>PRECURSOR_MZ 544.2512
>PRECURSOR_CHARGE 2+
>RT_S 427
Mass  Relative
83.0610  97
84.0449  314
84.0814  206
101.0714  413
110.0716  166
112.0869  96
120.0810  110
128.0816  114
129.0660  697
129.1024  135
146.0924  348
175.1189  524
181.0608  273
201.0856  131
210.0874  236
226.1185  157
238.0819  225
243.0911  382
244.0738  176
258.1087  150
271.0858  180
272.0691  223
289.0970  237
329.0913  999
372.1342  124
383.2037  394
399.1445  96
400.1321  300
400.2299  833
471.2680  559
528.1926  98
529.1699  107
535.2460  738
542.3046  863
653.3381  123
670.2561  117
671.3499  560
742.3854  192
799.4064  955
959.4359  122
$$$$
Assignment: QC[Carbamidomethyl]GAEAAPQR (confidence 99%)
Mods: carbamidomethylation on C2; Chemical formula: C42H70N16O16S; Error: +0.2 ppm; Explained intensity: 80%; Bonds covered: 8 of 9; Protein match: Scm-like with four MBT domains protein 1 (SFMBT1, Q9UHJ3); Location: 364-373
Matched peaks: {"175.1189": "y1", "400.2299": "y3", "471.2680": "y4", "542.3046": "y5", "671.3499": "y6", "742.3854": "y7", "799.4064": "y8", "959.4359": "y9", "289.0970": "b2", "383.2037": "y3-NH3", "653.3381": "y6-H2O", "271.0858": "b2-H2O", "272.0691": "b2-NH3", "329.0913": "b3-NH3", "399.1445": "b4-H2O", "400.1321": "b4-NH3", "528.1926": "b5-H2O", "529.1699": "b5-NH3", "670.2561": "b7-H2O", "101.0714": "a1", "535.2460": "parent-H2O²⁺", "129.0660": "internal GA", "201.0856": "internal AE", "226.1185": "internal PQ", "258.1087": "internal GAE", "84.0449": "Imm-E-H2O", "112.0869": "Imm-R-NH3"}

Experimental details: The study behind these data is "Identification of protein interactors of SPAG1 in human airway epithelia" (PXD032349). Origin (species): Homo sapiens. Enzyme used for proteolysis: trypsin. Spectra were recorded on Q Exactive HF using HCD fragmentation.